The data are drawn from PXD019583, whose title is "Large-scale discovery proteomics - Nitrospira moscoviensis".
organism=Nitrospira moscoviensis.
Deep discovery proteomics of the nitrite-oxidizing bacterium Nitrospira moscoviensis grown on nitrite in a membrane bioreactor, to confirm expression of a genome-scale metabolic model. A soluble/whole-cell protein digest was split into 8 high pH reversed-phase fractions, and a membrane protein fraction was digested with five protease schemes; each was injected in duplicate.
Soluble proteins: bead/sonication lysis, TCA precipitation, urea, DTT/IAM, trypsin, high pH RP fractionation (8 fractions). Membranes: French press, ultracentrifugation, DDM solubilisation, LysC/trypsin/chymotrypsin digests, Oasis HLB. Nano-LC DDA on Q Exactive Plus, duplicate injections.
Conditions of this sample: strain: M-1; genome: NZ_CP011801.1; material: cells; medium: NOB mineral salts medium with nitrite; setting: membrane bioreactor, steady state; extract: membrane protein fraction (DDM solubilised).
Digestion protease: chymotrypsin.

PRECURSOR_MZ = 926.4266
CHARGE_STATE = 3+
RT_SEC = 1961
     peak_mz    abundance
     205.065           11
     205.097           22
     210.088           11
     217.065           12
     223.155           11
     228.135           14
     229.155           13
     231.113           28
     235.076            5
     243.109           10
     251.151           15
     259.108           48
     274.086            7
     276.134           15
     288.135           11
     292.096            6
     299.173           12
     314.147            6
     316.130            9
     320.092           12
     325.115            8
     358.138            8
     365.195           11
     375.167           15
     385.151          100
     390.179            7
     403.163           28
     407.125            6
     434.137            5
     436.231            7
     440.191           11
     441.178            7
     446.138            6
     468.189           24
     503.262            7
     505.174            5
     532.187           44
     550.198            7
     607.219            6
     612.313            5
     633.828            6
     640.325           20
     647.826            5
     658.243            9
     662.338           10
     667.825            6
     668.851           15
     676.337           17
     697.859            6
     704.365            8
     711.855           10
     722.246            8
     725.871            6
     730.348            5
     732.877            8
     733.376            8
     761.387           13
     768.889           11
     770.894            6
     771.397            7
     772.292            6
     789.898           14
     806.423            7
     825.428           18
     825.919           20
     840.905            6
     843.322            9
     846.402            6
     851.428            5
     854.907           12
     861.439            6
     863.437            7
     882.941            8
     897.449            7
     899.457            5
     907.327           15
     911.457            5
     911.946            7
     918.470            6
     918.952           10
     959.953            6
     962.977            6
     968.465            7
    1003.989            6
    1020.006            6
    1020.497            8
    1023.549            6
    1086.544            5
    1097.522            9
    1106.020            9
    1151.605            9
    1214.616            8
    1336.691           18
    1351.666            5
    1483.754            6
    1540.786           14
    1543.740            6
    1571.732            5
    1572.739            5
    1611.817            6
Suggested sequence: QFGSM(ox)GDNAGANAGFGQQRNLHINAW
Probability: 0.99
Modified residues: oxidation on M5 | Formula: C118H173N39O38S | Mass error: +2.0 ppm | Explained intensity: 39% | Organism: Nitrospira moscoviensis | Residues whose order the peaks leave open: Q1-F2, G3-M5, G6-D7, A9-A11, G16-Q17, R19-L21, N24-A25
Peaks accounted for: 205.097 y1 | 390.179 y3 | 503.262 y4 | 640.325 y5 | 1023.549 y8 | 1151.605 y9 | 1336.691 y11 | 668.851 y11^2 | 1483.754 y12 | 1540.786 y13 | 770.894 y13^2 | 1611.817 y14 | 806.423 y14^2 | 863.437 y15^2 | 962.977 y18^2 | 1020.006 y19^2 | 1106.020 y21^2 | 276.134 b2 | 854.907 y15-NH3^2 | 918.952 y17-NH3^2 | 1097.522 y21-NH3^2 | 259.108 b2-NH3 | 316.130 b3-NH3 | 403.163 b4-NH3 | 550.198 b5-NH3 | 607.219 b6-NH3 | 722.246 b7-NH3 | 907.327 b9-NH3 | 243.109 int(NAG) | 274.086 int(GSM(ox)-H2O) | 292.096 int(GSM(ox)) | 299.173 int(INA) | 314.147 int(GQQ) | 320.092 int(M(ox)GD) | 358.138 int(GDNA) | 365.195 int(NLH) | 407.125 int(SM(ox)GD) | 434.137 int(M(ox)GDN) | 436.231 int(HINA) | 771.397 y13^2 M+1